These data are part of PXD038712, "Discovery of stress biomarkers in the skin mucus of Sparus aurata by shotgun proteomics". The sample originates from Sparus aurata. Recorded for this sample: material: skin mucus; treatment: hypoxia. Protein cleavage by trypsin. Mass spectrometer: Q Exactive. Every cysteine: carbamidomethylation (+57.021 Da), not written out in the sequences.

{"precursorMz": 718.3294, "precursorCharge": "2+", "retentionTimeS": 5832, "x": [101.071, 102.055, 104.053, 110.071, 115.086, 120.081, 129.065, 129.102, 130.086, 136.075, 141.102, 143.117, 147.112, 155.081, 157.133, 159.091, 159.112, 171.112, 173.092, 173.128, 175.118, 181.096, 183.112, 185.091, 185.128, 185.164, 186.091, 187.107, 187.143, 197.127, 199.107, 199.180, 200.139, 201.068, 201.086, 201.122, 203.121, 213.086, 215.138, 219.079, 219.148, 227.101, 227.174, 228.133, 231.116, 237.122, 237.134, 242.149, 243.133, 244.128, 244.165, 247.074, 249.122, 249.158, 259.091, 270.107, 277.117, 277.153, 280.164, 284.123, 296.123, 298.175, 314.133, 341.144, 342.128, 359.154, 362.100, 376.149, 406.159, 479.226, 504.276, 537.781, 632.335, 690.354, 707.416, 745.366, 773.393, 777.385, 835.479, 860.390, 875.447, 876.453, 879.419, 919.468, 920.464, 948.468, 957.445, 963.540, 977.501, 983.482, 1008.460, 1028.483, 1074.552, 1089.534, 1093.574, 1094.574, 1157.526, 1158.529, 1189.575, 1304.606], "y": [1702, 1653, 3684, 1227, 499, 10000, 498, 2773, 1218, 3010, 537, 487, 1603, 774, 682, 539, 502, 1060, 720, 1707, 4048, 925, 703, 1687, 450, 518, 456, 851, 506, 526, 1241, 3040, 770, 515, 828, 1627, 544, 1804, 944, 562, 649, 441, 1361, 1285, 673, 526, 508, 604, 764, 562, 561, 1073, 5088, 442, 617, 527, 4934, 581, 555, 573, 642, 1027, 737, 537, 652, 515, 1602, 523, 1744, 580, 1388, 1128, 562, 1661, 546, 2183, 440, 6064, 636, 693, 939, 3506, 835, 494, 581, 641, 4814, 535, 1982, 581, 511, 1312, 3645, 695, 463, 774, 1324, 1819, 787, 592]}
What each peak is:
102.055: imm(E)
104.053: imm(M)
159.091: imm(W)
175.118: y1+
219.079: a2+
247.074: b2+
280.164: int. PTV-H2O
296.123: int. DPT-H2O
298.175: int. PTV
314.133: int. DPT
362.100: b3+
504.276: y4+
537.781: y9++
690.354: y5+
777.385: y6+
876.453: y7+
977.501: y8+
1074.552: y9+
1189.575: y10+
1304.606: y11+
Peptide call: MDDPTVSWSLER (near certain)
Elemental formula: C61H94N16O22S | Mass error: -0.5 ppm | Cleavages seen: 9 of 11 | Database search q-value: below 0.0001 | Protein's organism: Sparus aurata | Neutral mass: 1434.644 Da